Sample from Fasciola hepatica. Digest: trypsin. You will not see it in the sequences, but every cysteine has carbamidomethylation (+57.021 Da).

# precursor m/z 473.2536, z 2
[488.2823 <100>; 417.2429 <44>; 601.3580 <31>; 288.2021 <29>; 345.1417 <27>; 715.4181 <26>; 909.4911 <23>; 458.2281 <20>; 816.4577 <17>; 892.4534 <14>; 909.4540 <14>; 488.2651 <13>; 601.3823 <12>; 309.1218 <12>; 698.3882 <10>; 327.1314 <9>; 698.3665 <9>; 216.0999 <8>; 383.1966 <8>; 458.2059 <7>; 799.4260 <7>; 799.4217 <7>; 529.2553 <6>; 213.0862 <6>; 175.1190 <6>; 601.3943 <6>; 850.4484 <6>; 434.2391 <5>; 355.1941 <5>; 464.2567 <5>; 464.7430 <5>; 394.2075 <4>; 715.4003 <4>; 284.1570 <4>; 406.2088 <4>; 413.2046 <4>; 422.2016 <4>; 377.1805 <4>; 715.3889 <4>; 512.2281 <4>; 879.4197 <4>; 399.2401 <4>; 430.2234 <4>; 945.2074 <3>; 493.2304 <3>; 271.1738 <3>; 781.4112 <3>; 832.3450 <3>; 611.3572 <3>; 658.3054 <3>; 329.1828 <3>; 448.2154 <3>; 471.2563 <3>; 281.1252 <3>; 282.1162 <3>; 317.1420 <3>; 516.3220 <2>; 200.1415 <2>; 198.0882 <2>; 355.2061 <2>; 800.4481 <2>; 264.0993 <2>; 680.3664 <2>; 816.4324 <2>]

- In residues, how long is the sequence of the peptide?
  The peptide has 8 residues.

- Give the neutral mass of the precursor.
  Multiplying (m/z − 1.00728) by 2 gives a neutral mass of 944.493 Da.

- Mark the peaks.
  y1 175.1190 | y2 288.2021 | y3 417.2429 | y4 488.2823 | y5 601.3580 | y6 715.4181 | y7 816.4577 | b3 345.1417 | b4 458.2281 | b5 529.2553 | b6 658.3054 | y2-NH3 271.1738 | y3-H2O 399.2401 | y4-NH3 471.2563 | y6-NH3 698.3882 | y7-NH3 799.4260 | b2-H2O 213.0862 | b3-H2O 327.1314 | b5-NH3 512.2281 | a3 317.1420 | prec-H2O(2+) 464.2567 | prec-NH3(2+) 464.7430 | int(TN-H2O) 198.0882 | int(TN) 216.0999 | int(TNL) 329.1828

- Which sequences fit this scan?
  [+42.0106]-STNLAEIR - 99%

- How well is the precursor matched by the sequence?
  -0.1 ppm, based on a calculated m/z of 473.2536.

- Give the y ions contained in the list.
  y1, y2, y3, y4, y5, y6 and y7.

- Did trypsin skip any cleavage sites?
  None present.

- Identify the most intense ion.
  At m/z 488.2823: y4, corresponding to the last 4 residues (AEIR), charge 1+.